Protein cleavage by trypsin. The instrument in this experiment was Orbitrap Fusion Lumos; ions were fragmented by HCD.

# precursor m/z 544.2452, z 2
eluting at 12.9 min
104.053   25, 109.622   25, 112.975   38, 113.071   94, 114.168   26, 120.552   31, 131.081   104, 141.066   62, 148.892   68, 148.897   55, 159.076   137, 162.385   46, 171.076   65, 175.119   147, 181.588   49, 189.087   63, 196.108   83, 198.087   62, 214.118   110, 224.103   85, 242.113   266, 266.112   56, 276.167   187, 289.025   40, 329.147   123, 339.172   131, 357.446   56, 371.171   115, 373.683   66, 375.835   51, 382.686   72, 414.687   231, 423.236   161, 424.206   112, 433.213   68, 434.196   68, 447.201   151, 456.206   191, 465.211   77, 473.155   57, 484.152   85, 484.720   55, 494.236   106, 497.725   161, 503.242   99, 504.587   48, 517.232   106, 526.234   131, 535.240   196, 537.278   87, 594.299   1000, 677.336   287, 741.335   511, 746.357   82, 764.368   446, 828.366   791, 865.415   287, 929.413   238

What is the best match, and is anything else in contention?
GTTSM(ox)GNFTR
Assignment confidence: 99%
Alternatives: nothing close

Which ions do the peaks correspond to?
104.053 -> imm. M | 131.081 -> a2+ | 141.066 -> b2-H2O+ | 159.076 -> b2+ | 171.076 -> internal TS-H2O | 175.119 -> y1+ | 189.087 -> internal TS | 242.113 -> b3-H2O+ | 276.167 -> y2+ | 329.147 -> b4-H2O+ | 339.172 -> y6-CH4SO++ | 371.171 -> y6++ | 382.686 -> y7-CH4SO++ | 414.687 -> y7++ | 423.236 -> y3+ | 433.213 -> y8-CH4SO++ | 456.206 -> y8-H2O++ | 465.211 -> y8++ | 535.240 -> parent-H2O++ | 537.278 -> y4+ | 594.299 -> y5+ | 677.336 -> y6-CH4SO+ | 741.335 -> y6+ | 764.368 -> y7-CH4SO+ | 828.366 -> y7+ | 865.415 -> y8-CH4SO+ | 929.413 -> y8+

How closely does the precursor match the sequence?
The calculated m/z equals 544.2455; accordingly, the error equals -0.5 ppm.